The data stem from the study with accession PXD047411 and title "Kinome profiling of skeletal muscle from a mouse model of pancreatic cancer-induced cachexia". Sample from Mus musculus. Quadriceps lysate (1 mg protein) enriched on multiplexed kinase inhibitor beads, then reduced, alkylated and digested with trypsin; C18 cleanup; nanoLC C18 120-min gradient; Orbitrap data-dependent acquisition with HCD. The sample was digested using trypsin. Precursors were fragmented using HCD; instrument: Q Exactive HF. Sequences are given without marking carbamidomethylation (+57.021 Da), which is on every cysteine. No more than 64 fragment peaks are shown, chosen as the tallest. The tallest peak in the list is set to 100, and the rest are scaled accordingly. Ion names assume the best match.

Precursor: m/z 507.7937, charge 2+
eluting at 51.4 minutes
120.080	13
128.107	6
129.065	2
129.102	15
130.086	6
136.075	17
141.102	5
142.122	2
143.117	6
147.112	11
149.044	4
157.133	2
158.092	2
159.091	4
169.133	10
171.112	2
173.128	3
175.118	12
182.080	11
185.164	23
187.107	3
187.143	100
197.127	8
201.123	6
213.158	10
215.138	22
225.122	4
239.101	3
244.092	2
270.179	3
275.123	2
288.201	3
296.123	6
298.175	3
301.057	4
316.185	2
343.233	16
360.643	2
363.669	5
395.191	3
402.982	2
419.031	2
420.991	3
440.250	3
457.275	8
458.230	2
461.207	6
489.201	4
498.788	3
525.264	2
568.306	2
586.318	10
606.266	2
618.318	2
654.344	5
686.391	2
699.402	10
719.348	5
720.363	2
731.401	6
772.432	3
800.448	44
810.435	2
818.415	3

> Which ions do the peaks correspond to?
a2 187.143 | y7 800.448 | b2 215.138 | y3 343.233 | y1-H2O 129.102 | y1 147.112 | y5 586.318 | y6 699.402 | b2-H2O 197.127 | y4 457.275 | y1-NH3 130.086 | b6-H2O 654.344 | prec-H2O(2+) 498.788 | y4-NH3 440.250 | b3-H2O 298.175 | int. EN 244.092 | y5-H2O 568.306 | b3 316.185

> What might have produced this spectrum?
TLTLENPVK
Confidence in the match: almost certain, 99%

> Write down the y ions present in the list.
y1, y3, y4, y5, y6 and y7.

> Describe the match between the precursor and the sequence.
Error -2.8 ppm vs. calculated m/z 507.7951.